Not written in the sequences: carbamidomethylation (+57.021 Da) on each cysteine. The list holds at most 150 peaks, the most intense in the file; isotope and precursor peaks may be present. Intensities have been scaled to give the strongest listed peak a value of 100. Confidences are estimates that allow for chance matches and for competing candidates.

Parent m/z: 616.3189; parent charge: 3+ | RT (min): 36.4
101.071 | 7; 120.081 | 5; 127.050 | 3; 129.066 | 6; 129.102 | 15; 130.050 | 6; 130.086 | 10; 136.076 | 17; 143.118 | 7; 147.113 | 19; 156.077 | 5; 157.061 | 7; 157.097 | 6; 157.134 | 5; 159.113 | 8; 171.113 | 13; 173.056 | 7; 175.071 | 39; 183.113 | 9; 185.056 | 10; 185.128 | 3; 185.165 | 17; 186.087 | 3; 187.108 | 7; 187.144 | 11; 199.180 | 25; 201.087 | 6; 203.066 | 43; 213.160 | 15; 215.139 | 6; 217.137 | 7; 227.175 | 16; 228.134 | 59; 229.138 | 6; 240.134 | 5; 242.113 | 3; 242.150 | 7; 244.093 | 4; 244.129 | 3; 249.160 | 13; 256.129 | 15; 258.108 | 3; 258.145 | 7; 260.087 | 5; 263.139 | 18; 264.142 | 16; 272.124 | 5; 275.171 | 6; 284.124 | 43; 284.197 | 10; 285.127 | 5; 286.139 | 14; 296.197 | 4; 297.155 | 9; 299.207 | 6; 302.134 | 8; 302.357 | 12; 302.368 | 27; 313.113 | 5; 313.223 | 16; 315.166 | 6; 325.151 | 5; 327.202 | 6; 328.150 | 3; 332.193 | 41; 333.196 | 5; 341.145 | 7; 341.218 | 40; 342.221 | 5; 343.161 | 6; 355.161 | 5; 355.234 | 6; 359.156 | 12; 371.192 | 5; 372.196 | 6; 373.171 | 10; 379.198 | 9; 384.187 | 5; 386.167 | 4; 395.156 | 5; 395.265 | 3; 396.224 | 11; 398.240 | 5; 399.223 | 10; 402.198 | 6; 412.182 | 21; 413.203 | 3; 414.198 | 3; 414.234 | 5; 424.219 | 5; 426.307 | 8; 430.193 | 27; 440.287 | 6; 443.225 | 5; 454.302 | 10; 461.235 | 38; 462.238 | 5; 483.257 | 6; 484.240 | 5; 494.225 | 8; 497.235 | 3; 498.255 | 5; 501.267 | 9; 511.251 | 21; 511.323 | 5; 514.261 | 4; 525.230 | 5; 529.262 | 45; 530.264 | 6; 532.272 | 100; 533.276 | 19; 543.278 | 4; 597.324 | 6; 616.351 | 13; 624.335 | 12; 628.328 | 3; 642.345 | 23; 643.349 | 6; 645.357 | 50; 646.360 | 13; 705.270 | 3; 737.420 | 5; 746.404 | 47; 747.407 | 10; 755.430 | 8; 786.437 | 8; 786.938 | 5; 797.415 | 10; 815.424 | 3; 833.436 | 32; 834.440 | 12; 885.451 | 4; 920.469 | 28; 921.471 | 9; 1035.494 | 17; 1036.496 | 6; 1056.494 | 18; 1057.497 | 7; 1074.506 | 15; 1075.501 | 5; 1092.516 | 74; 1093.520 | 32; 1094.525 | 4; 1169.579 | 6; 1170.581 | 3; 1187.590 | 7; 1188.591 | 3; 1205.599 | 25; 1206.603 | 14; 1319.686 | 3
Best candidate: DSVGAVILGDSSTLAEGQK (0.99)
Mods: none
Formula: C77H131N21O31
Calculated monoisotopic mass: 1845.9320 Da
Error: +1.6 ppm
Intensity explained: 75%
Protein: ATP synthase subunit alpha 2 (atpA2, Q5ZR99)
Residues: 73-91
Taxon: Legionella pneumophila
Precursor neutral mass: 1845.935 Da
Residues whose order the peaks leave open: D1-S2
Identified fragments:
y1 147.113
y2 275.171
y3 332.193
y4 461.235
y5 532.272
y6 645.357
y7 746.404
y8 833.436
y9 920.469
y10 1035.494
y11 1092.516
y12 1205.599
b2 203.066
b3 302.134
b4 359.156
b5 430.193
b6 529.262
b7 642.345
b8 755.430
y1-H2O 129.102
y1-NH3 130.086
y2-NH3 258.145
y3-NH3 315.166
y4-H2O 443.225
y5-H2O 514.261
y6-NH3 628.328
y8-H2O 815.424
y11-H2O 1074.506
y12-H2O 1187.590
b2-H2O 185.056
b3-H2O 284.124
b4-H2O 341.145
b5-H2O 412.182
b6-H2O 511.251
b7-H2O 624.335
b8-H2O 737.420
a2 175.071
a5 402.198
a6 501.267
internal GA 129.066
internal AV-CO 143.118
internal VG 157.097
internal LA-CO 157.134
internal SV-CO 159.113
internal AV 171.113
internal GD 173.056
internal LA 185.128
internal VI-CO 185.165
internal GQ 186.087
internal SV 187.108
internal TL-CO 187.144
internal IL-CO 199.180
internal AE 201.087
internal VI 213.160
internal TL 215.139
internal IL 227.175
internal VGA 228.134
internal SVG 244.129
internal AEG 258.108
internal GDS 260.087
internal AVI 284.197
internal LGD 286.139
internal VGAV 327.202
internal GAVI 341.218
internal LAEG 371.192
internal LGDS 373.171
internal AEGQ 386.167
internal ILGD 399.223
imm(Q) 101.071
internal VGA+i 229.138
b3-H2O+i 285.127
y3+i 333.196
internal GAVI+i 342.221
y4+i 462.238
b6+i 530.264
y5+i 533.276
b7+i 643.349
y6+i 646.360
y7+i 747.407
y8+i 834.440
y9+i 921.471
y10+i 1036.496
y11-H2O+i 1075.501
y11+i 1093.520
y11+2i 1094.525
y12-H2O+i 1188.591
y12+i 1206.603

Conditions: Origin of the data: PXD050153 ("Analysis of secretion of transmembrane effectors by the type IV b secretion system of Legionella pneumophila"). Sampled organism(s): Legionella pneumophila. Enzyme used for proteolysis: trypsin. Instrument: Q Exactive; fragmentation: HCD.